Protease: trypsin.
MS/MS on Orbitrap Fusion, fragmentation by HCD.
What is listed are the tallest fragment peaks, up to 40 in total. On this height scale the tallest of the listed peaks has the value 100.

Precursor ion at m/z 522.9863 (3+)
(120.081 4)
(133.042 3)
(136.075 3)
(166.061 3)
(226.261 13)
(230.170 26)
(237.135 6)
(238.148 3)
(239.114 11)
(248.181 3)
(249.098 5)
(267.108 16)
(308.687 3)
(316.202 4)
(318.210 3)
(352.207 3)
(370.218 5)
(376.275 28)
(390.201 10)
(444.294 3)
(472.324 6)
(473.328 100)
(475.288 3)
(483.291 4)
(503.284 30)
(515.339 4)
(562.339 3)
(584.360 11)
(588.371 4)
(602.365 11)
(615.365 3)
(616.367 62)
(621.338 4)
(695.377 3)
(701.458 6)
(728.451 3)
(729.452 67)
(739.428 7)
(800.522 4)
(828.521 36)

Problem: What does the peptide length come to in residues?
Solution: It contains 9 residues.

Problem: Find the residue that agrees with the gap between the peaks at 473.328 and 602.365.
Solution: The gap is 129.037, which matches glutamate (E), residue mass 129.043.

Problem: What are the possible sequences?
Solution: (+229.16)-C(+57.02)LLLVHEPK(+229.16)
Confidence: 0.99
Alternatives: none

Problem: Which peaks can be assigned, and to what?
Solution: 133.042 [imm C(cam)], 230.170 [cleaved tag], 237.135 [VH internal], 239.114 [HE-CO internal], 249.098 [HE-H2O internal], 267.108 [HE internal], 370.218 [y4++], 376.275 [y1+], 390.201 [b1+], 473.328 [y2+], 475.288 [a2+], 483.291 [b6++], 503.284 [b2+], 584.360 [y3-H2O+], 588.371 [a3+], 602.365 [y3+], 616.367 [b3+], 701.458 [a4+], 729.452 [b4+], 739.428 [y4+], 800.522 [a5+], 828.521 [b5+]

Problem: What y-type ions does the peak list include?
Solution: y1, y2, y3 and y4.

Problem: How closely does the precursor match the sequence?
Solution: With a calculated m/z of 522.9862, the error comes to +0.1 ppm.

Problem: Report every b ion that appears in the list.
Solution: b1, b2, b3, b4, b5 and b6.